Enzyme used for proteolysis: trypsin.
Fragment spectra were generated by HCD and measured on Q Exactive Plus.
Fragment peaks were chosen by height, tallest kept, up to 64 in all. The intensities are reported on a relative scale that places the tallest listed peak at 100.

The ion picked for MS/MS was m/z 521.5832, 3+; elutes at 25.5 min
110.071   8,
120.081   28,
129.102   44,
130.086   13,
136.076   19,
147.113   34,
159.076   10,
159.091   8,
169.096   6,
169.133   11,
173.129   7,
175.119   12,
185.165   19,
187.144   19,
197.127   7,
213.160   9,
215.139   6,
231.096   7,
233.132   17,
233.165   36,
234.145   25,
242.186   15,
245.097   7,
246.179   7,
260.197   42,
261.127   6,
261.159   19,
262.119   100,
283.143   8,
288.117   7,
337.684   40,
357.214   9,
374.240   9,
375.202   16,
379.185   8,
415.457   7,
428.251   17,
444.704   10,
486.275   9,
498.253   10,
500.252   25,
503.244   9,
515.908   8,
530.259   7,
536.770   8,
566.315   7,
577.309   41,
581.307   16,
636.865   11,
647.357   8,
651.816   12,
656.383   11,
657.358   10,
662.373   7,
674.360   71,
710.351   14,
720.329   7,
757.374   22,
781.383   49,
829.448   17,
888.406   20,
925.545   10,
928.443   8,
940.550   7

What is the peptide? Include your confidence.
M[Oxidation]LTEAIMHDC[Carbamidomethyl]VVK [99%]

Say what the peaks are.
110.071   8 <Imm-H>,
120.081   28 <n/a>,
129.102   44 <y1-18>,
130.086   13 <y1-17>,
136.076   19 <n/a>,
147.113   34 <y1>,
159.076   10 <n/a>,
159.091   8 <n/a>,
169.096   6 <n/a>,
169.133   11 <n/a>,
173.129   7 <y3^2>,
175.119   12 <n/a>,
185.165   19 <n/a>,
187.144   19 <n/a>,
197.127   7 <b2-64>,
213.160   9 <n/a>,
215.139   6 <n/a>,
231.096   7 <n/a>,
233.132   17 <a2>,
233.165   36 <n/a>,
234.145   25 <n/a>,
242.186   15 <n/a>,
245.097   7 <n/a>,
246.179   7 <y2>,
260.197   42 <n/a>,
261.127   6 <b2>,
261.159   19 <n/a>,
262.119   100 <n/a>,
283.143   8 <n/a>,
288.117   7 <n/a>,
337.684   40 <n/a>,
357.214   9 <n/a>,
374.240   9 <n/a>,
375.202   16 <n/a>,
379.185   8 <y6^2>,
415.457   7 <n/a>,
428.251   17 <n/a>,
444.704   10 <y7^2>,
486.275   9 <n/a>,
498.253   10 <b5-64>,
500.252   25 <precursor-64^3>,
503.244   9 <n/a>,
515.908   8 <precursor-17^3>,
530.259   7 <n/a>,
536.770   8 <y9^2>,
566.315   7 <n/a>,
577.309   41 <n/a>,
581.307   16 <n/a>,
636.865   11 <n/a>,
647.357   8 <n/a>,
651.816   12 <y11^2>,
656.383   11 <n/a>,
657.358   10 <n/a>,
662.373   7 <n/a>,
674.360   71 <n/a>,
710.351   14 <n/a>,
720.329   7 <n/a>,
757.374   22 <y6>,
781.383   49 <n/a>,
829.448   17 <n/a>,
888.406   20 <y7>,
925.545   10 <n/a>,
928.443   8 <n/a>,
940.550   7 <n/a>

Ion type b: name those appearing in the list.
b2.

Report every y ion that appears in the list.
y1, y2, y3, y6, y7, y9 and y11.